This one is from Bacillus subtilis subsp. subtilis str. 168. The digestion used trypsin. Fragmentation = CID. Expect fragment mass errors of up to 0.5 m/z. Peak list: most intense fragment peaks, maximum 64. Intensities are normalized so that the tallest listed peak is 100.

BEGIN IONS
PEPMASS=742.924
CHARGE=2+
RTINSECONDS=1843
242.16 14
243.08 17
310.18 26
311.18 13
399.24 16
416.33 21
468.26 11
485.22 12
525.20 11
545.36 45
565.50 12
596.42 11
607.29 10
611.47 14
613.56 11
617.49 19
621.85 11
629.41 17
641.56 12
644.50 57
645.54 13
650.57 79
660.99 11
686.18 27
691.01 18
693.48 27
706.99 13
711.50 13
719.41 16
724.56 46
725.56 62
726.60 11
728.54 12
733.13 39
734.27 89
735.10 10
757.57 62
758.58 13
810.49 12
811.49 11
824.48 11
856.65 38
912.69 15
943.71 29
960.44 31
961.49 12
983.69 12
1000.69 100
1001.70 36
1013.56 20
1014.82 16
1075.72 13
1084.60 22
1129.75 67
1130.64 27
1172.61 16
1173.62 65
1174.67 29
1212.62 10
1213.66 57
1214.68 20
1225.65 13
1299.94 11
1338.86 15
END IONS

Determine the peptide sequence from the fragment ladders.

The precursor ion (m/z 742.924, charge 2+) has a neutral mass of 1483.833 Da.

y ladder, read from the C-terminal end, beginning with water plus a proton (19.018):
y(n) 416.33: +397.31 = residues left unassigned
y(n) 545.36: +129.03 = E
y(n) 644.50: +99.14 = V
y(n) 757.57: +113.07 = L/I
y(n) 856.65: +99.08 = V
y(n) 943.71: +87.06 = S
y(n) 1000.69: +56.98 = G
y(n) 1129.75: +129.06 = E
y(n) 1299.94: +170.19 = possibly A + V, or G + L/I
What remains between the final y ion and the whole peptide (MH+)? 184.90 = possibly A + N, or G + K/Q

With a proton (1.007) as the starting point, the b ladder from the N-terminus reads:
b(n) 243.08: +242.07 = possibly E + L/I, or K/Q + N
b(n) 485.22: +242.14 = possibly E + L/I, or K/Q + N
b(n) 629.41: +144.19 = possibly G + S
b(n) 728.54: +99.13 = V
b(n) 1225.65: +497.11 = residues left unassigned
b(n) 1338.86: +113.21 = L/I
MH+ minus water minus the last b ion: 127.97 = K/Q

From b 243.08, y 1299.94 and the neutral mass: 57.17 = G
From b 243.08, y 1129.75 and the neutral mass: 113.02 = L/I
From b 1225.65, y 416.33 and the neutral mass: 156.13 = R

Reading, N- to C-terminus: [184.90 Da]GLEGSVLVERL(K/Q) (unresolved stretches are given as masses). Leu and Ile weigh the same, so both are written L.

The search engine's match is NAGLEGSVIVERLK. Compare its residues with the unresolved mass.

NA accounts for the 184.90 gap (calc. 185.080).
The whole peptide comes to 1483.836 Da, against 1483.833 measured.

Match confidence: 99%
Fragment ions:
243.08: b3
416.33: y3
468.26: b5-NH3
485.22: b5
545.36: y4
565.50: y10²⁺
629.41: b7
644.50: y5
645.54: y5+i
650.57: y12²⁺
686.18: y13²⁺
711.50: b8-NH3
728.54: b8
734.27: precursor-H2O²⁺
757.57: y6
758.58: y6+i
824.48: b9-NH3
856.65: y7
943.71: y8
983.69: y9-NH3
1000.69: y9
1001.70: y9+i
1129.75: y10
1130.64: y10+i
1225.65: b12
1299.94: y12
1338.86: b13